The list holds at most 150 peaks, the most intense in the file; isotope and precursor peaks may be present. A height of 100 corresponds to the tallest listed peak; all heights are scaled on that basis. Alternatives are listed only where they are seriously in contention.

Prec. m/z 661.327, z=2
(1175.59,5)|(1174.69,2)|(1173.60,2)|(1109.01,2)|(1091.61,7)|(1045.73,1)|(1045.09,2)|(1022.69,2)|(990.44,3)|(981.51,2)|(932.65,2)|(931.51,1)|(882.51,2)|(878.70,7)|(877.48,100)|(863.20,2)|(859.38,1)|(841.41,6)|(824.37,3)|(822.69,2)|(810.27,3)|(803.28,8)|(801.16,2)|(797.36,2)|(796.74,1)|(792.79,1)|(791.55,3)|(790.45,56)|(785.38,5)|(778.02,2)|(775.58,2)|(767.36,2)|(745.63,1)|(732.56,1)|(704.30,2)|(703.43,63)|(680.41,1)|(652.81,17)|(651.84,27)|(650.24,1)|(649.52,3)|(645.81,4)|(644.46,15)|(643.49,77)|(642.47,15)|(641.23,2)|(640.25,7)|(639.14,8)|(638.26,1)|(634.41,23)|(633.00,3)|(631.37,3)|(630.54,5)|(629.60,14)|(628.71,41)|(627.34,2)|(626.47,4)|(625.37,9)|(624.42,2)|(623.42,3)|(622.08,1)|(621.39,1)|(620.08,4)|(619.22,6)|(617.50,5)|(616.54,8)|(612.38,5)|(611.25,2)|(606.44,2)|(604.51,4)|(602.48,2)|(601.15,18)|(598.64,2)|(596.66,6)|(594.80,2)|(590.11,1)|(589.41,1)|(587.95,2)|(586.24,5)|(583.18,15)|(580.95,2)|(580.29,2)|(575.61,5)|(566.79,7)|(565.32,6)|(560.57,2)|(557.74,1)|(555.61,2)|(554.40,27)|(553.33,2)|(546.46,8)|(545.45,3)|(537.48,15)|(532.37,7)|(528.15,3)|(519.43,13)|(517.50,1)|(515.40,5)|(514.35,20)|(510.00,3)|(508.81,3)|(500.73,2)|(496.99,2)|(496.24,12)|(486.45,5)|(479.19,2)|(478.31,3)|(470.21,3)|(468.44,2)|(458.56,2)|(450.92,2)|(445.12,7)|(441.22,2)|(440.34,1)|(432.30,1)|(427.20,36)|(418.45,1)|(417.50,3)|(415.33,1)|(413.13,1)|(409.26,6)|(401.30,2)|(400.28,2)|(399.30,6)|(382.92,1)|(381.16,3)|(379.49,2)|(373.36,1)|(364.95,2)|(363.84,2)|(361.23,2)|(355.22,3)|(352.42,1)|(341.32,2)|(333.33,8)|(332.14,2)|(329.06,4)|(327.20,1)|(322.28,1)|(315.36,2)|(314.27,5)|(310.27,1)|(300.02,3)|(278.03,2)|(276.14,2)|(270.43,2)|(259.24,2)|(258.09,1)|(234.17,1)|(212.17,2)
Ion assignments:
y5 519.43
y6 +S 606.44
y7 +P 703.43
y8 +S 790.45
y9 +S 877.48
y10++ +I 496.24
y11 +T 1091.61
y11++ 546.46
b5 532.37
b8 +SPS 803.28
y11-H2O++ 537.48
b3-H2O 314.27
b4-H2O 427.20
b5-H2O 514.35
b8-H2O 785.38
b5-H2O 13C 515.40
y7 13C 704.30
y8 13C 791.55
Assignment: ETTISSPSPSTSK
Estimated confidence: 99%
Chemical formula: C54H92N14O24 | Matched intensity: 37%

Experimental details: The sample was taken from Magallana gigas. The sample: material: gill mitochondria. Protein digestion was performed with trypsin. Precursors were fragmented using CID. Fragments were measured at unit resolution, so match them within 0.5 m/z.